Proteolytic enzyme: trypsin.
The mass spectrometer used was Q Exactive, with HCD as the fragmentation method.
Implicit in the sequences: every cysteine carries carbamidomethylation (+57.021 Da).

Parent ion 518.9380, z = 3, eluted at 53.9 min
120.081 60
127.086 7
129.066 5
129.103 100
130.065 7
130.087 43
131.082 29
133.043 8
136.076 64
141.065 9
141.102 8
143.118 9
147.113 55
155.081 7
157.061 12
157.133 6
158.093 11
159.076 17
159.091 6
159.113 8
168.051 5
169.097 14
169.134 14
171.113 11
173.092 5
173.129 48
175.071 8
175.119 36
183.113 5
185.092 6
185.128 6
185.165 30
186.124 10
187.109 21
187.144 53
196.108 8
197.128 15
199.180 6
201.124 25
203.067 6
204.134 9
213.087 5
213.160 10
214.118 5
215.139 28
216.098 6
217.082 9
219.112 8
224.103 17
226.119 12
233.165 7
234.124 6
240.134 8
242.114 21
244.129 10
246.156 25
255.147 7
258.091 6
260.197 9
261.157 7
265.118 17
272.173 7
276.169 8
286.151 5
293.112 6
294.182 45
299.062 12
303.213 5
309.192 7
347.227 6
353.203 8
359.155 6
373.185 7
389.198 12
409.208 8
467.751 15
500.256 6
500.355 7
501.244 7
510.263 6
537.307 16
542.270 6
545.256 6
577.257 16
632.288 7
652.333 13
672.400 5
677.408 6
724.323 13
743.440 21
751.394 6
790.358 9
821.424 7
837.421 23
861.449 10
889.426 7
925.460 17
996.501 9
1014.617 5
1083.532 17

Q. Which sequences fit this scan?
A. GTTLVSASSVDKDFK (confident, 99%)

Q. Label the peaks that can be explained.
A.
129.10 y1-H2O+
120.08 immonium F
147.11 y1+
294.18 y2+
130.09 y1-NH3+
131.08 a2+
242.11 b3-H2O+
925.46 y8+
159.08 b2+
1083.53 y10+
537.31 y4+
652.33 y5+
996.50 y9+
141.07 b2-H2O+
409.21 y3+
276.17 y2-H2O+
359.16 internal-DKD
751.39 y6+
542.27 y10++